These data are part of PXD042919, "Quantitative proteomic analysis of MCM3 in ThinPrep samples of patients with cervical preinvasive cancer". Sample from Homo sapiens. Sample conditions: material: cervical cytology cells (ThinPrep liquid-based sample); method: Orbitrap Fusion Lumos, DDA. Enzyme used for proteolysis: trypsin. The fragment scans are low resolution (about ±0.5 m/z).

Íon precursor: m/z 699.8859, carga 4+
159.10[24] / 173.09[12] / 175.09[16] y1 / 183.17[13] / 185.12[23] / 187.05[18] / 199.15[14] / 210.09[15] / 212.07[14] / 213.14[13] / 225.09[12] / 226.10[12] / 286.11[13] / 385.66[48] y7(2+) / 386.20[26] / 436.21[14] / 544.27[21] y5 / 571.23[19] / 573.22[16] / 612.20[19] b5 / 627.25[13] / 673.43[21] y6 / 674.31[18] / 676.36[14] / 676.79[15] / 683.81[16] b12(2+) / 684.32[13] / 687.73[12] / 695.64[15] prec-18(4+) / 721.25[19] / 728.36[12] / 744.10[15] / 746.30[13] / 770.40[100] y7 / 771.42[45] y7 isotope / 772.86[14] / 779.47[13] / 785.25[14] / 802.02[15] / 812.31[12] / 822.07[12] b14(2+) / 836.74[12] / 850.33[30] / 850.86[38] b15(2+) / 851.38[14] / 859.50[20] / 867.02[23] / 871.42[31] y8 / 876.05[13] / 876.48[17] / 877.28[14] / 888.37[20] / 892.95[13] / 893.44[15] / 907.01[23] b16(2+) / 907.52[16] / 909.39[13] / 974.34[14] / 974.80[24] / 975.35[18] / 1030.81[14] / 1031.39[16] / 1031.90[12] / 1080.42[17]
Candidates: {"LRDINKVADDLLFEGLLTPEGAQIR": 0.99}
Modifications: none | Molecular formula: C124H206N34O39 | Calculated monoisotopic mass: 2795.5181 Da | Precursor error: -1.3 ppm | Share of listed intensity explained: 34% | Bond coverage: 10 of 24 | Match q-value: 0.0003 | From protein: Spectrin alpha chain, erythrocytic 1 (SPTA1, P02549) | Taxon: Homo sapiens | Measured neutral mass: 2795.514 Da | Order taken from the database: L1-N5, K6-L12, F13-E14, G21-I24